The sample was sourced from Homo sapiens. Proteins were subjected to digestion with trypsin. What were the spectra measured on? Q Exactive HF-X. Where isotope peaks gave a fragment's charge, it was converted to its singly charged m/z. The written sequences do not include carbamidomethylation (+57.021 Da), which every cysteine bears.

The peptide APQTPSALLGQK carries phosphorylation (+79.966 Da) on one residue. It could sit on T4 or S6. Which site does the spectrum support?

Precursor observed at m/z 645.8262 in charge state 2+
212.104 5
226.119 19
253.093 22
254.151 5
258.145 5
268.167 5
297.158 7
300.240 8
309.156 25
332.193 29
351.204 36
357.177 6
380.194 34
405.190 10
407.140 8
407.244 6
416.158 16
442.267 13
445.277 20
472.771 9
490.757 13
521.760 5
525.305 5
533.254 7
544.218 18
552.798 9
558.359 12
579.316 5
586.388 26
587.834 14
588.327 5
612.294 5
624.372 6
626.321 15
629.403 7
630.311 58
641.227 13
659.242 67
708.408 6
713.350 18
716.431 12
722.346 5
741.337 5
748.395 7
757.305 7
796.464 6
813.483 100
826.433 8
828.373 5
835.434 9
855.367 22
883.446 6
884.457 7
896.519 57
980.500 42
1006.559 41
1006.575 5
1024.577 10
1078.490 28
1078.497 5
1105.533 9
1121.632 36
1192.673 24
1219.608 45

y8++ at 407.244, y7+ at 716.431 and y8+ at 813.483 will fit T4 but will not fit S6. Modified at T4: APQT[Phospho]PSALLGQK.

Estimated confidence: very strong
Assigned peaks:
332.193: y3+
445.277: y4+
558.359: y5+
629.403: y6+
716.431: y7+
813.483: y8+
407.244: y8++
1219.608: y11+
297.158: b3+
258.145: y2-NH3+
796.464: y8-NH3+
896.519: y9-H3PO4+
1024.577: y10-H3PO4+
1105.533: y10-NH3+
1121.632: y11-H3PO4+
380.194: b4-H3PO4+
748.395: b8-H3PO4+
828.373: b8-H2O+